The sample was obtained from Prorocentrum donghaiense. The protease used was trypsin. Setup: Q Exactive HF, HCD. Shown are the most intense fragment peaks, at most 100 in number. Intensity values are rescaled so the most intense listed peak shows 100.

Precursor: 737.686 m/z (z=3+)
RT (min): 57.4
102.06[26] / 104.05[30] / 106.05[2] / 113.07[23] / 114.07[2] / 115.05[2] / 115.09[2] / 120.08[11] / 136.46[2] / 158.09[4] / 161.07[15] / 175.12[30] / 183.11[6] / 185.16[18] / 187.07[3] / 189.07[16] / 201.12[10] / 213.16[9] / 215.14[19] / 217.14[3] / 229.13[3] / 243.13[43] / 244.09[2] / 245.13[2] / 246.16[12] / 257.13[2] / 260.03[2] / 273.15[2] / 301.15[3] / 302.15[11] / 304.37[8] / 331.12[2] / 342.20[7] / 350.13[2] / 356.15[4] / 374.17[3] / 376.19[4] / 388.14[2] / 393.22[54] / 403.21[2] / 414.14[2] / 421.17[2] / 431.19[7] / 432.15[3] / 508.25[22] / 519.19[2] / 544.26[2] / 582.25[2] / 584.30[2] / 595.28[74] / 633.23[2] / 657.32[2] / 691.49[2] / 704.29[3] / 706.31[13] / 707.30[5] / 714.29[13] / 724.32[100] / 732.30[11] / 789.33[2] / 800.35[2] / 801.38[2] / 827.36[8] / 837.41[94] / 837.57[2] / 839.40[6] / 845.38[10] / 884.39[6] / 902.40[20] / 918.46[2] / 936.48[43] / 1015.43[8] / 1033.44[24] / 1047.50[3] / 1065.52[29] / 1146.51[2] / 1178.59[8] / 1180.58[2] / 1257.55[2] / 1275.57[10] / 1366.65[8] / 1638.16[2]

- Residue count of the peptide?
  Length: 22 residues.

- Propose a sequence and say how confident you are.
  GMGGESGGVIGMLEVIESDFAR 99%

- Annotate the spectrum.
  imm. E = 102.06, imm. M = 104.05, int(GG) = 115.05, imm. F = 120.08, y1-NH3 = 158.09, a2 = 161.07, y1 = 175.12, int(VI-CO) = 185.16, int(GE) = 187.07, b2 = 189.07, int(VI) = 213.16, int(LE-CO) = 215.14, int(ML-CO) = 217.14, y2-NH3 = 229.13, int(LE) = 243.13, int(GGE) = 244.09, int(ML) = 245.13, y2 = 246.16, int(SGGV) = 301.15, int(IGM) = 302.15, int(GGES) = 331.12, int(LEV) = 342.20, int(SDF) = 350.13, int(MLE) = 374.17, y3-NH3 = 376.19, y3 = 393.22, b5-H2O = 414.14, int(SDFA) = 421.17, int(GMLE) = 431.19, b5 = 432.15, y4 = 508.25, b6 = 519.19, y5 = 595.28, b8 = 633.23, y6-H2O = 706.31, y6-NH3 = 707.30, b9-H2O = 714.29, y6 = 724.32, b9 = 732.30, b10-H2O = 827.36, y7 = 837.41, b10 = 845.38, b11-H2O = 884.39, b11 = 902.40, y8-H2O = 918.46, y8 = 936.48, b12-H2O = 1015.43, b12 = 1033.44, y9-H2O = 1047.50, y9 = 1065.52, y10 = 1178.59, b14-H2O = 1257.55, b14 = 1275.57, y12 = 1366.65

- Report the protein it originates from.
  Uncharacterized protein (PCOR1329_LOCUS69069, A0ABN9WQA5, Prorocentrum cordatum), residues 567 to 588 (other genes whose proteins hold it: 1).

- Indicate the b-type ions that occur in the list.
  b2, b5, b6, b8, b9, b10, b11, b12 and b14.